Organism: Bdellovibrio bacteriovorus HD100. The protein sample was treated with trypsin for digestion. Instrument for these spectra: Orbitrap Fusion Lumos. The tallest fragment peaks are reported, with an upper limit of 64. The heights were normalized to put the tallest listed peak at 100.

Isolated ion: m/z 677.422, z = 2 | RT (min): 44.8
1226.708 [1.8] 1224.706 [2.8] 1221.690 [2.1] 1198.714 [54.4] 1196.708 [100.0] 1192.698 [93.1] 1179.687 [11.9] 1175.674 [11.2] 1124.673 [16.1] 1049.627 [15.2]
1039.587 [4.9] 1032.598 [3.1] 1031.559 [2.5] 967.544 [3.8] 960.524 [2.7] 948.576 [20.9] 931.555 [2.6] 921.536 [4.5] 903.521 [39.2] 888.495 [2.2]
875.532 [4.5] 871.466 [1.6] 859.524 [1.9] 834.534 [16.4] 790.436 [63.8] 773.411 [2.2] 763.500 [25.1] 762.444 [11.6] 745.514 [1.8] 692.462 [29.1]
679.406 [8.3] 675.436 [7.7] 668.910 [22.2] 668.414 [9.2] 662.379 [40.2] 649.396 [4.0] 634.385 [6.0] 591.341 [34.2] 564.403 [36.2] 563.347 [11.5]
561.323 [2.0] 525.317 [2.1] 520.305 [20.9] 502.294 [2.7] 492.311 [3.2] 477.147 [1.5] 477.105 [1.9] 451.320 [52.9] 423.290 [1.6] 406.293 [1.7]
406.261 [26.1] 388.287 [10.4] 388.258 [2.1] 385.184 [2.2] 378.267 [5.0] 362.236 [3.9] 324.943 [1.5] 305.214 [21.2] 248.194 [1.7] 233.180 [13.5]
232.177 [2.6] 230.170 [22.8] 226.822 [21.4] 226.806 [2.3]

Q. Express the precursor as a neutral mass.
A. 1352.829 Da = 2 × (m/z − 1.00728).

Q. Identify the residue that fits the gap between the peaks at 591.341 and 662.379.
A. Gap 71.038: alanine (A), residue mass 71.037.

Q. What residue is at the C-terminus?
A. It is lysine (K).

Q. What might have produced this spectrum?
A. (tmtpro)-TNAAQLK(tmtpro)
Certainty: 99%

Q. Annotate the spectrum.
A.
| m/z | ion |
|---|---|
| 305.214 | intact tag |
| 378.267 | a1+ |
| 385.184 | int NAAQ |
| 406.261 | b1+ |
| 451.320 | y1+ |
| 492.311 | a2+ |
| 502.294 | b2-H2O+ |
| 520.305 | b2+ |
| 563.347 | a3+ |
| 564.403 | y2+ |
| 591.341 | b3+ |
| 634.385 | a4+ |
| 662.379 | b4+ |
| 668.414 | prec-H2O++ |
| 668.910 | prec-NH3++ |
| 675.436 | y3-NH3+ |
| 692.462 | y3+ |
| 762.444 | a5+ |
| 763.500 | y4+ |
| 773.411 | b5-NH3+ |
| 790.436 | b5+ |
| 834.534 | y5+ |
| 875.532 | a6+ |
| 903.521 | b6+ |
| 931.555 | y6-NH3+ |
| 948.576 | y6+ |

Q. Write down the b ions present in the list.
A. b1, b2, b3, b4, b5 and b6.

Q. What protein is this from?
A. Coproporphyrinogen-III oxidase (hemN, Q6MHT5), residues 151 to 157.